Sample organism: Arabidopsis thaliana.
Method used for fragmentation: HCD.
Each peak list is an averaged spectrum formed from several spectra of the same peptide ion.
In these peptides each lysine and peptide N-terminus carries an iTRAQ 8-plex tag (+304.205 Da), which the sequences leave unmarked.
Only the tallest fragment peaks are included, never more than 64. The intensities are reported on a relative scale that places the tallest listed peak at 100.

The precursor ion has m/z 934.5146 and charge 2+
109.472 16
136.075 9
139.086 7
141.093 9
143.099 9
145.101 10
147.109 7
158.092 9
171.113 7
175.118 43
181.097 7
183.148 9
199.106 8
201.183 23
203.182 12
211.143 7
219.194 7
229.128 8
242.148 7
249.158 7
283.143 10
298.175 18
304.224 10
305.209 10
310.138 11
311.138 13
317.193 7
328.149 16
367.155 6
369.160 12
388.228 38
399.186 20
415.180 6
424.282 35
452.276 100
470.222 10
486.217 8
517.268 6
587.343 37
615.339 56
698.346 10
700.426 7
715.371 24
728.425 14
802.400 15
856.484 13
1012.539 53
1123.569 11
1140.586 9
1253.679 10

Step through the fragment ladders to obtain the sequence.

The precursor sits at m/z 934.5146 with charge 2+, so the neutral mass is 1867.015 Da.

Stepping through the y ions from the C-terminus, beginning from water plus a proton (19.018):
y1 175.118: +156.100 = R
y3 317.193: +142.075 = maybe A + A
y4 388.228: +71.035 = A
y5 517.268: +129.040 = E
y7 715.371: +198.103 = a gap that fits P + T (order open)
y8 802.400: +87.029 = S
y10 1012.539: +210.139 = a gap that fits L/I + P (order open)
y11 1140.586: +128.047 = Q
y12 1253.679: +113.093 = L/I
Remainder from the last y ion to MH+: 614.34 = a gap that fits F + Y, after taking off the terminal +304.21 (order open)

b ions in order from the N-terminus, measured from a proton (1.007):
b1 452.276: +451.269 = F with the terminal +304.21
b2 615.339: +163.063 = Y
b3 728.425: +113.086 = L/I
b4 856.484: +128.059 = Q

Together the steps give FYLQ(210.139 Da)S(198.103 Da)EA(142.075 Da)R, with each open stretch written as its mass. Read L as L or I.

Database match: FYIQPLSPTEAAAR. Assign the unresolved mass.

PL accounts for the 210.139 gap (calc. 210.137).
PT accounts for the 198.103 gap (calc. 198.100).
AA accounts for the 142.075 gap (calc. 142.074).
Whole peptide: calculated 1867.015 Da, measured 1867.015.

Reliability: 99%
Matched peaks: y1 at 175.12, y3 at 317.19, y4 at 388.23, y5 at 517.27, y7 at 715.37, y8 at 802.40, y10 at 1012.54, y11 at 1140.59, y12 at 1253.68, b1 at 452.28, b2 at 615.34, b3 at 728.43, b4 at 856.48, y1-NH3 at 158.09, y2-NH3 at 229.13, y7-NH3 at 698.35, y11-NH3 at 1123.57, a1 at 424.28, a2 at 587.34, a3 at 700.43, int PT-CO at 171.11, int PT-H2O at 181.10, int PL-CO at 183.15, int PT at 199.11, int PL at 211.14, int IQ at 242.15, int PLS at 298.18, int PTE-H2O at 310.14, int PTE at 328.15, int PTEA at 399.19, int SPTE at 415.18, int PTEAA at 470.22, immonium Y at 136.08, whole tag at 305.21